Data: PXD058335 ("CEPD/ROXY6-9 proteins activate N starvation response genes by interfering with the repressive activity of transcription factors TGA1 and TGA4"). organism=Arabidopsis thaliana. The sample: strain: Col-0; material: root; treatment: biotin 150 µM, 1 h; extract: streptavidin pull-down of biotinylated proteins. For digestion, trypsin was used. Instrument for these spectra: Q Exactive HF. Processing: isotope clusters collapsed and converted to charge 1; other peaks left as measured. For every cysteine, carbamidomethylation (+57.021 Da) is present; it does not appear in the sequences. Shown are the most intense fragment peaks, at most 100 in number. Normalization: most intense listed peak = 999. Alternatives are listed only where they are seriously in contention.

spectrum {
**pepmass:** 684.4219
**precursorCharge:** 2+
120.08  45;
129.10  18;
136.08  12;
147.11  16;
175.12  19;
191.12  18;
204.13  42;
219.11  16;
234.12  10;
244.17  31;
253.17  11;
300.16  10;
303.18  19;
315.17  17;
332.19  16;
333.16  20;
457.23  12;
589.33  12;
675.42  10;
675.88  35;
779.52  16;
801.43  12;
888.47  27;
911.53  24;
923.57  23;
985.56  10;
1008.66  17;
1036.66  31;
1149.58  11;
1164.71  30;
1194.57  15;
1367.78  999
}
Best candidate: LRLPSVLSGLQGK
Est. probability: 90%
Close rivals: -
Formula: C61H110N18O17; Monoisotopic mass: 1366.8296 Da; Intensity explained: 17%; Cleavages seen: 6 of 12; Precursor neutral mass: 1366.829 Da; Residues the ladder does not order: L1-L3, P4-L7, S8-G9
What each peak is: y2 (204.13); b10 (1036.66); b11 (1164.71); b9 (923.57); y1-H2O (129.10); y3-NH3 (315.17); a10 (1008.66); b7 (779.52); y3 (332.19); y1 (147.11); y6 (589.33); b2-NH3 (253.17); parent-H2O++ (675.42); y10 (985.56)